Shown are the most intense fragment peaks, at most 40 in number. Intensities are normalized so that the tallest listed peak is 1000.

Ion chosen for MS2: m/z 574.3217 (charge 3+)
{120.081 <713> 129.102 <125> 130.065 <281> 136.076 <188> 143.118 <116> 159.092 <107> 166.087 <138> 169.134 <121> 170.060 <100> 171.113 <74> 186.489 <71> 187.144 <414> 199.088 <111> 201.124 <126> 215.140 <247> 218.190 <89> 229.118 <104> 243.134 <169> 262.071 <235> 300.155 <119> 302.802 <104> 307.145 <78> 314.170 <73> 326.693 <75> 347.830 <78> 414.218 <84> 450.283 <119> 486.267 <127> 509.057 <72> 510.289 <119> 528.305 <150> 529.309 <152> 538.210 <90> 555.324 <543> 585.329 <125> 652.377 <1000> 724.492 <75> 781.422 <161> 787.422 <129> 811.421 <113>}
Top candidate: TLLEAIDAIEPPVRPS
ID confidence: tentative
Alternative assignments: TLIEAIDAIEPPVRPS (tentative)
The sequence fits with Ile and with Leu.
Precursor neutral mass: 1719.943 Da
Identified fragments for the first candidate:
a(2): 187.144
b(2): 215.140
int AID: 300.155
int LEA: 314.170
y(6)++: 326.693
int PPVR: 450.283
b(5)-H2O: 510.289
b(5): 528.305
y(5): 555.324
y(6): 652.377
y(7): 781.422

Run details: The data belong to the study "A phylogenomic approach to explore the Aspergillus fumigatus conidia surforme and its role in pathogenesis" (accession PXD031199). Sample details: material: conidial surface peptides (trypsin shaving); medium: potato dextrose agar. Proteins were subjected to digestion with trypsin. For these measurements the instrument was Q Exactive HF.